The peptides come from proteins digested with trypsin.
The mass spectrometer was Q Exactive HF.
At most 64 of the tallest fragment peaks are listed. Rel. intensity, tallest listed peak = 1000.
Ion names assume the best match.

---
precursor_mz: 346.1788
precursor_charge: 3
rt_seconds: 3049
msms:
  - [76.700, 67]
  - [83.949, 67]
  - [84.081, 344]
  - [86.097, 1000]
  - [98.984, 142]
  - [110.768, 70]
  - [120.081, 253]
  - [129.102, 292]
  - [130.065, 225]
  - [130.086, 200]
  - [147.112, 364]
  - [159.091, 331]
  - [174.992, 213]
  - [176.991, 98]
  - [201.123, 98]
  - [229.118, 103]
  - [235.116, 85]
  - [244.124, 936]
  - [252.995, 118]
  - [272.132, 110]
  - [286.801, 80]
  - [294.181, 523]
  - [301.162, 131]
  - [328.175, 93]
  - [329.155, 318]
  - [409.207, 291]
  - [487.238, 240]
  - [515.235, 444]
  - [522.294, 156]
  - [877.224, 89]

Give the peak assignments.
K-NH3 immonium at 84.081, L/I immonium at 86.097, F immonium at 120.081, y1-H2O at 129.102, y1-NH3 at 130.086, y1 at 147.112, W immonium at 159.091, LD-CO internal at 201.123, LD internal at 229.118, b2 at 272.132, y2 at 294.181, a3 at 301.162, b3 at 329.155, y3 at 409.207, a4 at 487.238, b4 at 515.235, y4 at 522.294

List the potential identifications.
RDGWLDFK
Posterior probability: 99%

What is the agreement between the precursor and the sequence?
The calculated m/z equals 346.1785; accordingly, the error equals +0.8 ppm.

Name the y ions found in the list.
y1, y2, y3 and y4.